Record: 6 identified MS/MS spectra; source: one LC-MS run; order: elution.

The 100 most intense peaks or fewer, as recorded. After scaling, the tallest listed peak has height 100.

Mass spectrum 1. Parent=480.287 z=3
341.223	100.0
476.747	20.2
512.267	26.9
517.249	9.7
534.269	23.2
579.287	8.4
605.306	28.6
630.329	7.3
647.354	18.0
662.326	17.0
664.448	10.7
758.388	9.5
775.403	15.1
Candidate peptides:
1. NKYQIQIPLPPK (prob. 0.90)
Modified residues: none | Bond coverage: 4 of 11 | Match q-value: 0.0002 | From protein: 26S proteasome regulatory subunit 7 homolog A (RPT1A, Q9SSB5) | Residues whose order the peaks leave open: N1-Q4, I7-L9, P10-K12
Labelled peaks: 341.22 y(3)+, 517.25 b(4)-NH3+, 534.27 b(4)+, 630.33 b(5)-NH3+, 647.35 b(5)+, 664.45 y(6)+, 758.39 b(6)-NH3+, 775.40 b(6)+

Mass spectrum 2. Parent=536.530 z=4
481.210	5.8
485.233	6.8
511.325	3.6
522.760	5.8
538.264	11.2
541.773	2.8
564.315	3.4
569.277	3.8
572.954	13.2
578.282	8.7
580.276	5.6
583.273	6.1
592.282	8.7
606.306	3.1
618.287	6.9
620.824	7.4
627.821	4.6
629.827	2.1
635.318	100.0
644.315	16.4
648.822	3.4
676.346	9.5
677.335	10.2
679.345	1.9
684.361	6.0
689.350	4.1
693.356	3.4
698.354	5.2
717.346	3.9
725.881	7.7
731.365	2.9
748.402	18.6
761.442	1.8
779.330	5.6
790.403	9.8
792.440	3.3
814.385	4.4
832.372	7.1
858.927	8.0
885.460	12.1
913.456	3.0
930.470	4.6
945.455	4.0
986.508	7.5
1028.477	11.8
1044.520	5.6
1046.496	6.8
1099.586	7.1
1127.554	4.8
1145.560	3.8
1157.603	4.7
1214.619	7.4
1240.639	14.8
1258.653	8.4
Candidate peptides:
1. LVDVHEVHDLTHLPFSER (prob. 0.99)
Modified residues: none | Bond coverage: 13 of 17 | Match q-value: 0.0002 | Residues whose order the peaks leave open: D3-V4, F15-R18
Labelled peaks: 522.76 b(9)++, 538.26 y(4)+, 564.32 b(5)+, 572.95 y(14)+++, 618.29 y(5)-NH3+, 620.82 b(11)-H2O++, 629.83 b(11)++, 635.32 y(5)+, 644.32 y(16)+++, 676.35 y(11)++, 677.34 y(17)+++, 689.35 b(12)-H2O++, 693.36 b(6)+, 698.35 b(12)++, 725.88 y(12)++, 731.37 y(6)-NH3+, 748.40 y(6)+, 790.40 y(13)++, 792.44 b(7)+, 858.93 y(14)++, 885.46 y(7)+, 986.51 y(8)+, 1044.52 b(9)+, 1099.59 y(9)+, 1157.60 b(10)+, 1214.62 y(10)+, 1240.64 b(11)-H2O+, 1258.65 b(11)+

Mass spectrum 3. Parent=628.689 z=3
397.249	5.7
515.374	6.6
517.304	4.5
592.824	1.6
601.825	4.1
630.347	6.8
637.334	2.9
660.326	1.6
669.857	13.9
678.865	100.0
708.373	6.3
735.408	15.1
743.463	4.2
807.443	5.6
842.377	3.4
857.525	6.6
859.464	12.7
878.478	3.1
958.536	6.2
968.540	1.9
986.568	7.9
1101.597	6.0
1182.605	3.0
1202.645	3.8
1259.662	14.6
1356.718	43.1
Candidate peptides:
1. ITTVIPGTDENIDKLVR (prob. 0.99)
Modified residues: none | Bond coverage: 8 of 16 | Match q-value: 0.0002 | Residues whose order the peaks leave open: I1-V4, N11-D13, K14-R17
Labelled peaks: 397.25 b(4)-H2O+, 515.37 y(4)+, 592.82 y(10)-H2O++, 601.83 y(10)++, 669.86 y(12)-H2O++, 678.87 y(12)++, 735.41 y(13)++, 857.53 y(7)+, 986.57 y(8)+, 1101.60 y(9)+, 1202.65 y(10)+, 1259.66 y(11)+, 1356.72 y(12)+

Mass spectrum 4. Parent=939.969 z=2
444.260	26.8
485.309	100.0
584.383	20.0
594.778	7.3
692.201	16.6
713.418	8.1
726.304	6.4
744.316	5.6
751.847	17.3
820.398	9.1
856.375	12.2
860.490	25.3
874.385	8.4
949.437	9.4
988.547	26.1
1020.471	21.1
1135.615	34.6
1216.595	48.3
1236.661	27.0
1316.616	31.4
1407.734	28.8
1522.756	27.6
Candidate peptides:
1. AVGEDGNTFQFEVPQIK (prob. 0.99)
Modified residues: none | Bond coverage: 9 of 16 | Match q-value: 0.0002 | Residues whose order the peaks leave open: A1-E4, G6-N7, P14-K17
Labelled peaks: 485.31 y(4)+, 584.38 y(5)+, 713.42 y(6)+, 726.30 b(8)-H2O+, 744.32 b(8)+, 860.49 y(7)+, 988.55 y(8)+, 1135.62 y(9)+, 1236.66 y(10)+, 1407.73 y(12)+, 1522.76 y(13)+

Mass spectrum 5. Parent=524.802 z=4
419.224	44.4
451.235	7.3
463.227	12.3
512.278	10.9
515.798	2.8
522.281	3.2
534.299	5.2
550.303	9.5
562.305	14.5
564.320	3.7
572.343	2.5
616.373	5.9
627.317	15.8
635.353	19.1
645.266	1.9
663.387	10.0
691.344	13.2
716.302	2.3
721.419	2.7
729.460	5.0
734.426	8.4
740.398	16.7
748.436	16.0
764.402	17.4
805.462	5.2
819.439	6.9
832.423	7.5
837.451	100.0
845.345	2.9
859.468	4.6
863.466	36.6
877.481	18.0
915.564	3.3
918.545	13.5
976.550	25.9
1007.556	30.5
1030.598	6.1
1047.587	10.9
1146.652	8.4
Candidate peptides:
1. VEIAHIAELIGLPLDHVEK (prob. 0.99)
Modified residues: none | Bond coverage: 11 of 18 | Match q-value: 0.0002 | Residues whose order the peaks leave open: V1-H5, H16-K19
Labelled peaks: 419.22 y(7)++, 451.24 internal-EIAH, 512.28 y(4)+, 550.30 b(5)+, 562.31 internal-PLDHV, 627.32 y(5)+, 663.39 b(6)+, 691.34 internal-PLDHVE, 734.43 b(7)+, 740.40 y(6)+, 819.44 y(7)-H2O+, 837.45 y(7)+, 863.47 b(8)+, 976.55 b(9)+, 1007.56 y(9)+, 1146.65 b(11)+

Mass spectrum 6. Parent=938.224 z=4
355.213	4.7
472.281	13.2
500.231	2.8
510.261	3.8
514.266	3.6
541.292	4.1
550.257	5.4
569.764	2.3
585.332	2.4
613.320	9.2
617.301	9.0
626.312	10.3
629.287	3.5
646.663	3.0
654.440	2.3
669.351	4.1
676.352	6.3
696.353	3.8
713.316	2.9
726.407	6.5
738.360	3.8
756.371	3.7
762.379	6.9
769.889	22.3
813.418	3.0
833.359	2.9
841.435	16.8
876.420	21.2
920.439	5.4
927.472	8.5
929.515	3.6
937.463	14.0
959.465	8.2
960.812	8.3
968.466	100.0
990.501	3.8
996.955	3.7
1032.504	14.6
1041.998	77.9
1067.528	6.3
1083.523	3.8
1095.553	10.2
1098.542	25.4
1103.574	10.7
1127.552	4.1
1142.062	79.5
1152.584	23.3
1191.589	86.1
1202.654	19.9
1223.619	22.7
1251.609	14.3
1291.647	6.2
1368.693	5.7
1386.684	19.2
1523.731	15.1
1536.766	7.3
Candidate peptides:
1. VLEDGVLDPETTVVSIFPSPMHYAGPTEVQWHAK (prob. 0.99)
Modified residues: none | Bond coverage: 19 of 33 | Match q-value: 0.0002 | From protein: ATP sulfurylase 1, chloroplastic (APS1, Q9LIK9) | Residues whose order the peaks leave open: V1-V6, P9-E10, T12-V13, P18-S19, P20-M21, P26-V29, H32-K34
Labelled peaks: 355.21 y(3)+, 541.29 y(4)+, 613.32 b(6)+, 669.35 y(5)+, 726.41 b(7)+, 762.38 y(13)++, 841.44 b(8)+, 876.42 y(15)++, 959.47 y(17)-H2O++, 968.47 y(17)++, 1042.00 y(18)++, 1067.53 b(10)+, 1095.55 y(9)+, 1098.54 y(19)++, 1142.06 y(20)++, 1152.58 y(10)+, 1191.59 y(21)++, 1223.62 y(11)+, 1251.61 b(12)-H2O+, 1291.65 y(23)++, 1368.69 b(13)+, 1386.68 y(12)+, 1523.73 y(13)+, 1536.77 b(15)-H2O+

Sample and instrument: The sample material stems from Arabidopsis thaliana. In vivo substrate trapping of the chloroplast chaperone CLPC1 in Arabidopsis thaliana. Rosette leaf extracts from plants expressing STREPII-tagged CLPC1 wild type or a Walker B trap mutant were affinity purified and analysed by gel-slice LC-MS/MS to find enriched interactors. Sample conditions: material: rosette leaf, StrepTactin affinity eluate. Proteolysis was carried out with trypsin. For these measurements the instrument was Q Exactive.